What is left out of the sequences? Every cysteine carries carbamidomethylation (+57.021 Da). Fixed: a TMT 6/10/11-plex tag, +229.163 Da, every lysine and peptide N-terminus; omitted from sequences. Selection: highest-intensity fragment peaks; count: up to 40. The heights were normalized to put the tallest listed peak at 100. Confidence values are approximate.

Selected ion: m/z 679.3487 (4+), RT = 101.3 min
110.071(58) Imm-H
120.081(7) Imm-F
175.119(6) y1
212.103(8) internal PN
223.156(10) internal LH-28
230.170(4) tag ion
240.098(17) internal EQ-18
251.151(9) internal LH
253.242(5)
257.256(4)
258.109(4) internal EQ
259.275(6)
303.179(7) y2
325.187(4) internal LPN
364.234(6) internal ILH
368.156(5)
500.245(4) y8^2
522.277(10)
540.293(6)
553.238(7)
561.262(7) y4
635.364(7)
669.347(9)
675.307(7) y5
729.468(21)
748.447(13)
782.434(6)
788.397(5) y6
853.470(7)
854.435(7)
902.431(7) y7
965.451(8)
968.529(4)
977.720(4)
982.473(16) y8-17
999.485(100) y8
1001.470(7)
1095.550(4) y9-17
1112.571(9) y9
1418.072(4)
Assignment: EQQNAFYEILHLPNLNEEQR
Confidence in the match: 90%
Alternatives: -
Mods: only the fixed ones | Mass error: -0.2 ppm | Cleavages seen: 8 of 19 | Protein match: Immunoglobulin G-binding protein A (spa, P38507) | Location: 219-238 | Species: Staphylococcus aureus | Neutral mass: 2713.366 Da | Order not shown by the fragments: E1-H11

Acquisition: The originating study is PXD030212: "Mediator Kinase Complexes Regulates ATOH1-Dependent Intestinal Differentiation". Species: Mus musculus. Sample details: material: small intestinal organoids. The proteins underwent trypsin digestion. Acquisition was done on Orbitrap Exploris 480.